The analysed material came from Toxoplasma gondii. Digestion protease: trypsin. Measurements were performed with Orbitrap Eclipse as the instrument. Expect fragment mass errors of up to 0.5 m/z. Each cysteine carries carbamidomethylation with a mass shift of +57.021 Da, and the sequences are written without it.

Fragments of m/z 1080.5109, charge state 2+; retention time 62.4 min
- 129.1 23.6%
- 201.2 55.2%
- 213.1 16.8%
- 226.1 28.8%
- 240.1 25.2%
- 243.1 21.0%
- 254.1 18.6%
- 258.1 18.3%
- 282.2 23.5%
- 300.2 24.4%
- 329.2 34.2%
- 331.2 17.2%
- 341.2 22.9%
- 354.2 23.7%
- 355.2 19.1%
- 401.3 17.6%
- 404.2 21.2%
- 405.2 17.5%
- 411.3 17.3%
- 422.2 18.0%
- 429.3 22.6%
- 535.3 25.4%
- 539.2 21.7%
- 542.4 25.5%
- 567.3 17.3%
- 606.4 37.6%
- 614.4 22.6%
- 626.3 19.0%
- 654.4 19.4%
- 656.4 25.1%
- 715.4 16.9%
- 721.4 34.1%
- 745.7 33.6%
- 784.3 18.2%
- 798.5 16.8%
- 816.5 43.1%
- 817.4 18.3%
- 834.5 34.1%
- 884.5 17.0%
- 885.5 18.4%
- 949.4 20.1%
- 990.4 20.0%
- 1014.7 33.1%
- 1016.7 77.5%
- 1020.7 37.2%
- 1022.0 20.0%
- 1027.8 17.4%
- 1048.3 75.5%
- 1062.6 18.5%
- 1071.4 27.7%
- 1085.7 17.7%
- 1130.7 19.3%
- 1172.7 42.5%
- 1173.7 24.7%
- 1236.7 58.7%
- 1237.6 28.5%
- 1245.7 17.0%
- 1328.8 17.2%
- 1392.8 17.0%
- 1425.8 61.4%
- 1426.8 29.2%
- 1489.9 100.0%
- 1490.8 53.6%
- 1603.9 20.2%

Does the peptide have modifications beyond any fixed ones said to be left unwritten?
Yes. Reportable: oxidation on M19.

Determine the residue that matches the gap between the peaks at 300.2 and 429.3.
The gap amounts to 129.1; the matching residue is glutamate (E) at residue mass 129.0.

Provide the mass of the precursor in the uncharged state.
2159.007 Da, where the mass equals 2 times (m/z − 1.00728).

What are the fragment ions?
422.2 = y3, 535.3 = y4, 606.4 = y5, 721.4 = y6, 834.5 = y7, 949.4 = y8, 1020.7 = y9, 1236.7 = y11, 1392.8 = y13, 1489.9 = y14, 745.7 = y14 2+, 1603.9 = y15, 300.2 = b3, 429.3 = b4, 129.1 = y1-H2O, 404.2 = y3-H2O, 816.5 = y7-H2O, 282.2 = b3-H2O, 411.3 = b4-H2O, 539.2 = b5-H2O, 654.4 = b6-NH3, 201.2 = a2, 401.3 = a4, 1071.4 = precursor-H2O 2+, 817.4 = y7-H2O isotope, 1237.6 = y11 isotope, 1490.8 = y14 isotope

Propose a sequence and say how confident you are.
{"EVAEQNPGVSEADLDALQM[Oxidation]K": "high"}

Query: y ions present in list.
y3, y4, y5, y6, y7, y8, y9, y11, y13, y14 and y15.